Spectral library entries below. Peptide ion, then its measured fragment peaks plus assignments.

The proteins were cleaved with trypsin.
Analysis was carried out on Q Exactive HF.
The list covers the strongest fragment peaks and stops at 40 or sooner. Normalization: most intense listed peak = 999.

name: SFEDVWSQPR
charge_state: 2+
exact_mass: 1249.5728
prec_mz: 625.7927
mass: [120.081, 127.050, 129.102, 136.076, 144.336, 159.091, 162.092, 166.086, 169.132, 171.111, 173.129, 175.118, 183.150, 185.164, 187.108, 189.068, 197.128, 207.113, 213.159, 214.121, 223.107, 233.093, 235.108, 251.104, 255.145, 272.171, 279.098, 283.140, 335.127, 487.263, 519.264, 526.267, 673.338, 674.351, 692.088, 696.305, 726.420, 772.399, 785.384, 910.398]
y: [808, 106, 688, 999, 85, 105, 93, 224, 146, 97, 131, 240, 92, 128, 122, 95, 150, 547, 92, 98, 126, 136, 236, 111, 130, 131, 111, 110, 94, 117, 148, 163, 328, 104, 87, 89, 99, 94, 107, 147]
annotation: ["F immonium", null, null, null, null, "W immonium", null, null, null, null, null, "y1", null, null, null, null, null, "a2", null, null, null, null, "b2", null, "y2-17", "y2", null, null, null, "y4", null, null, "y5", null, null, null, null, "y6", null, null]
Assignment confidence: 0.99

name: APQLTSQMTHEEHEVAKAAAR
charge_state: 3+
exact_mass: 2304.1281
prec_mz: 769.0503
mass: [120.081, 129.102, 141.102, 143.118, 147.113, 169.097, 171.113, 173.092, 175.119, 185.165, 186.123, 201.087, 214.118, 218.150, 226.118, 245.075, 263.103, 297.156, 316.114, 346.208, 388.231, 516.323, 587.366, 589.307, 646.331, 663.887, 686.429, 725.366, 815.480, 861.423, 897.926, 939.431, 939.920, 948.451, 952.535, 975.466, 1004.993, 1081.578, 1210.616, 1219.519]
y: [999, 900, 413, 330, 262, 331, 483, 306, 394, 411, 313, 231, 220, 275, 797, 266, 247, 282, 334, 415, 210, 207, 362, 220, 577, 199, 344, 219, 247, 376, 237, 266, 219, 383, 338, 276, 301, 312, 218, 211]
annotation: [null, null, "a2", null, null, "b2", null, null, "y1", null, null, null, "internal AAA", null, null, null, null, "b3", null, null, "y4", "y5", "y6", null, null, null, "y7", null, "y8", null, "y16(2+)", "y17-18(2+)", null, "y17(2+)", "y9", null, "y18(2+)", "y10", "y11", null]
Assignment confidence: 0.99